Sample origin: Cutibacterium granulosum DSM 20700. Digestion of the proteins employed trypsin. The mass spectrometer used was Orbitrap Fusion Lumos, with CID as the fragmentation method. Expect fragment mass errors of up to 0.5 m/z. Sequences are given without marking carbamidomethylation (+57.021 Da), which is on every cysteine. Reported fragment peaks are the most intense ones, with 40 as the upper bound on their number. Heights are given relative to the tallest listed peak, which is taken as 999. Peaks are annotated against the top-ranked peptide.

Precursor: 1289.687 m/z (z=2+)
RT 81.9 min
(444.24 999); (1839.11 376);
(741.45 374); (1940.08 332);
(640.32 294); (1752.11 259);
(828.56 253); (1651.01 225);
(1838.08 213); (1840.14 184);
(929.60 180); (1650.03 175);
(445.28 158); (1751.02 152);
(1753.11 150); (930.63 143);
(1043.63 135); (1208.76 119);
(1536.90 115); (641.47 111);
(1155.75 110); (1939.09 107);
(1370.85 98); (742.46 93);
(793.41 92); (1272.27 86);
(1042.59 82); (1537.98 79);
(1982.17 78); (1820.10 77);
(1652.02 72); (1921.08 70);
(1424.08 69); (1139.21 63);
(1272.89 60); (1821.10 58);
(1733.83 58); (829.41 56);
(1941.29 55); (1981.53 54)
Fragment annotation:
444.24: y4
445.28: y4 isotope
640.32: y6
641.47: y6 isotope
741.45: y7
742.46: y7 isotope
828.56: y8
829.41: y8 isotope
929.60: y9
1042.59: y10
1155.75: y11
1208.76: b12
1370.85: y13
1536.90: b15
1537.98: b15 isotope
1650.03: b16
1751.02: b17
1820.10: b18-H2O
1838.08: b18
1921.08: b19-H2O
1939.09: b19
Possible identities:
1) AQLDGISPVDIVSQILTSTPVPEQA (fairly confident, 90%)
Elemental formula: C113H188N28O40
Protein match: ATPase (L860_01890, A0A9X5LW99)
Location: 282-306
Protein's organism: Cutibacterium granulosum